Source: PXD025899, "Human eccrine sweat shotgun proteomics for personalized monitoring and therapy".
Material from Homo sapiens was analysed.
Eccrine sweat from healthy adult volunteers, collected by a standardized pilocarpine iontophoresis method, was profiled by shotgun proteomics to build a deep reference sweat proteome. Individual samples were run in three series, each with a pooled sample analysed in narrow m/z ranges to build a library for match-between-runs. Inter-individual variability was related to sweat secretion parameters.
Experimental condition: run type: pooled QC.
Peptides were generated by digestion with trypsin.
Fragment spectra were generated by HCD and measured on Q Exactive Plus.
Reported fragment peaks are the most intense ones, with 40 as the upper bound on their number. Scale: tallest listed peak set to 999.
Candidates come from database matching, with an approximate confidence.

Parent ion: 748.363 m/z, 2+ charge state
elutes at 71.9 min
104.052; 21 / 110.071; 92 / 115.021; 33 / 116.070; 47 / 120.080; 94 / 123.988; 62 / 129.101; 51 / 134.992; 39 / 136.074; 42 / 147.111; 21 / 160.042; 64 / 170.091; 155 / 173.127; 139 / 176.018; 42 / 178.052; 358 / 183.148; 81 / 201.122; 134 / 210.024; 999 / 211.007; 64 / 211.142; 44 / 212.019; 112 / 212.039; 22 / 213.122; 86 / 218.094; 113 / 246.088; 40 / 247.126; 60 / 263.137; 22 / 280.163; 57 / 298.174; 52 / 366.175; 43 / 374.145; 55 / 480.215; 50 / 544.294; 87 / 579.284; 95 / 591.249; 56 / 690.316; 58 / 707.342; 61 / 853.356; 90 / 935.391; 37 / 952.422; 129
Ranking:
1) NMQNVEHVPLSLD [0.75]
Neutral mass: 1494.711 Da
Peak labels: 247.126 (y2); 544.294 (y5); 246.088 (b2); 374.145 (b3); 853.356 (b7); 952.422 (b8); 935.391 (b8-NH3); 218.094 (a2); 104.052 (imm(M)); 110.071 (imm(H))